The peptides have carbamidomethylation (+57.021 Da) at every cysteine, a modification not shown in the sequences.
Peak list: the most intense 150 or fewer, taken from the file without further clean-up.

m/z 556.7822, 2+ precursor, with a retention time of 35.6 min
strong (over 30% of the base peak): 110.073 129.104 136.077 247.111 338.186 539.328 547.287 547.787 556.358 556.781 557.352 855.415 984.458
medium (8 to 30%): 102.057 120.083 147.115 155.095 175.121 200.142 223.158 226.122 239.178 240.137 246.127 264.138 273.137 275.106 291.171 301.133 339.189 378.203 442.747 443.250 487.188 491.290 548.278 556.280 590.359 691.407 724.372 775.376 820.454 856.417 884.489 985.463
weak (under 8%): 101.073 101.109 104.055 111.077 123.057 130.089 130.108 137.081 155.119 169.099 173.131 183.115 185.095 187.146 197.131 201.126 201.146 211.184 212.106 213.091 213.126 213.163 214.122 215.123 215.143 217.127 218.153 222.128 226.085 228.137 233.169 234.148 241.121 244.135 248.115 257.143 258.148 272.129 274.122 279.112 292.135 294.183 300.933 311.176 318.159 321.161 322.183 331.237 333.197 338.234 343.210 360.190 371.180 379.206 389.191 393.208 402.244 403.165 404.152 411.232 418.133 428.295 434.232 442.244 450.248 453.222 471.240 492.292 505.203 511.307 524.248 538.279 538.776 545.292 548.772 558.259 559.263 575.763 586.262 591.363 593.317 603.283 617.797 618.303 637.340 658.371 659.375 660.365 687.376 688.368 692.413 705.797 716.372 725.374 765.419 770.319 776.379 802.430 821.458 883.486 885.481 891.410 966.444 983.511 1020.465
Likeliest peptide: KEMSLADYR (0.99)
PTMs: none | Share of listed intensity explained: 29% | Bond coverage: 7 of 8 | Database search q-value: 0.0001 | Protein: Isoleucine--tRNA ligase (ileS, A0AAW9KAK8) | Order not fixed by the main ion series: A6-D7
Labelled peaks: 175.121 y1; 338.186 y2; 524.248 y4; 637.340 y5; 724.372 y6; 855.415 y7; 984.458 y8; 258.148 b2; 389.191 b3; 775.376 b7; 321.161 y2-NH3; 966.444 y8-H2O; 240.137 b2-H2O; 241.121 b2-NH3; 371.180 b3-H2O; 101.109 a1; 556.781 prec 2+; 102.057 imm(E); 104.055 imm(M); 136.077 imm(Y); 137.081 imm(Y) isotope; 339.189 y2 isotope; 725.374 y6 isotope; 776.379 b7 isotope; 856.417 y7 isotope; 985.463 y8 isotope
Probably co-isolated: QYETVLSGSK, charge 2, m/z 556.29; its peaks: 147.115 y1; 234.148 y2; 291.171 y3; 292.135 b2; 378.203 y4; 491.290 y5; 590.359 y6; 691.407 y7; 820.454 y8

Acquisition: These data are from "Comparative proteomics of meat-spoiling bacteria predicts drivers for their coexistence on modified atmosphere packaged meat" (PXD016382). For digestion, trypsin was used. Acquisition details: instrument Q Exactive HF-X, fragmentation HCD.